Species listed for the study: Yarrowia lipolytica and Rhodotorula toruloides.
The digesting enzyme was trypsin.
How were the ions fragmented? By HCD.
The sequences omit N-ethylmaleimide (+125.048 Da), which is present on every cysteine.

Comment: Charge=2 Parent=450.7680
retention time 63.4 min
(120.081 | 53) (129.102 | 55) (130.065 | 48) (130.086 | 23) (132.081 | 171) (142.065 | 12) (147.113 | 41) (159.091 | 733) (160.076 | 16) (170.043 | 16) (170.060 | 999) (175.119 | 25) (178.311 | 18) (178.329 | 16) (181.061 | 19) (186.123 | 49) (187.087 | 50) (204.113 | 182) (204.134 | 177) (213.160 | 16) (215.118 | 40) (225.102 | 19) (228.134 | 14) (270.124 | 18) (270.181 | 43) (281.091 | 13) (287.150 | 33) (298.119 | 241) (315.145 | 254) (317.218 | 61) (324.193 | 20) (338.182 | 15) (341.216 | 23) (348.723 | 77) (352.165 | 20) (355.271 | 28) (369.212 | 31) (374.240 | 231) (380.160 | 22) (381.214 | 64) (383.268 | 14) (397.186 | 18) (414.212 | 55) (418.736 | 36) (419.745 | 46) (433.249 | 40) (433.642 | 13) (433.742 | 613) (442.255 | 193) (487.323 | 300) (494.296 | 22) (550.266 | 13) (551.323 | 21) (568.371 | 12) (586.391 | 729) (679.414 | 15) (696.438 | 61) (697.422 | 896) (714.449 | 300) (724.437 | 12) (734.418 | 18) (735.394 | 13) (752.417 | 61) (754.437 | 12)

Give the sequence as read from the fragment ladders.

In neutral form, the 2+ precursor at m/z 450.7680 has a mass of 899.521 Da.

y-ion series, C-terminus onward, starting at 19.018 (water plus a proton):
y1 147.113: +128.095 = K
y2 204.134: +57.021 = G
y3 317.218: +113.084 = L/I
y4 374.240: +57.022 = G
y5 487.323: +113.083 = L/I
y6 586.391: +99.068 = V
y7 714.449: +128.058 = Q
Taking the last y ion from MH+ leaves 186.08 = W

From the N-terminus, the b series, with one proton (1.007) as its origin:
b2 315.145: +314.138 = a gap that could be Q + W
b3 414.212: +99.067 = V

So the match is WQVLGLGK, and its mass works out to 899.523 Da. These steps cannot tell L from I.

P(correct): 99%
Ions assigned:
147.113: y1
204.134: y2
317.218: y3
374.240: y4
487.323: y5
586.391: y6
714.449: y7
315.145: b2
414.212: b3
129.102: y1-H2O
130.086: y1-NH3
186.123: y2-H2O
697.422: y7-NH3
298.119: b2-NH3
397.186: b3-NH3
287.150: a2
442.255: precursor-NH3++
213.160: internal VL
228.134: internal QV
270.181: internal VLG
341.216: internal QVL
383.268: internal VLGL
159.091: imm. W